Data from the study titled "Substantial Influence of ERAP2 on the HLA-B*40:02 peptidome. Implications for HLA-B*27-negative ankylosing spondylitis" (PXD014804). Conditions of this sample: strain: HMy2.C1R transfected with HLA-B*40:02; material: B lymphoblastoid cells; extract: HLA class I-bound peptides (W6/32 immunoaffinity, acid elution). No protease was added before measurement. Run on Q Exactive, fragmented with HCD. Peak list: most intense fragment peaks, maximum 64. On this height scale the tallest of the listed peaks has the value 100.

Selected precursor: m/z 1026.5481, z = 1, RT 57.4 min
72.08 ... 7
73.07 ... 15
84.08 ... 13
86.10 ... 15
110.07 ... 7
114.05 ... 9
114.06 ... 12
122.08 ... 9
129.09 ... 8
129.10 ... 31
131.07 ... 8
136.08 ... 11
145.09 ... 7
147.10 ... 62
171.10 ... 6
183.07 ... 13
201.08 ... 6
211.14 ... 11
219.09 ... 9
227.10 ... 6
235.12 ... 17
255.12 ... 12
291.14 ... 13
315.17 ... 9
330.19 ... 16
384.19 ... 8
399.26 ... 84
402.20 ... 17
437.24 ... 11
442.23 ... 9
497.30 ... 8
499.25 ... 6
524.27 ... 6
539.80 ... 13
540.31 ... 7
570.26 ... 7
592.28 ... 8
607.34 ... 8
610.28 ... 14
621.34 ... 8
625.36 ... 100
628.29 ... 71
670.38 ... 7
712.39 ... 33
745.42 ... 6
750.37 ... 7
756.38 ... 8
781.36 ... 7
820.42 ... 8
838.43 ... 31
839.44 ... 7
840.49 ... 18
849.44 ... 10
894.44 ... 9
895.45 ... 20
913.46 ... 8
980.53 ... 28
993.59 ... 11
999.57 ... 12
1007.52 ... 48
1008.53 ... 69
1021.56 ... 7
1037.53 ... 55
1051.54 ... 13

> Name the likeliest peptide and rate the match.
1. GEKSPEPLGL	0.99

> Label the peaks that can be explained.
immonium K-17	84.08
immonium L/I	86.10
int. PL	211.14
int. PE	227.10
b_3	315.17
y_4	399.26
b_4	402.20
int. PEPL	437.24
int. EKSP	442.23
b_5	499.25
y_6-18	607.34
b_6-18	610.28
y_6	625.36
b_6	628.29
y_7	712.39
b_8-18	820.42
b_8	838.43
y_8	840.49
b_9	895.45
prec-18	1008.53

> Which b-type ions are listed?
b3, b4, b5, b6, b8 and b9.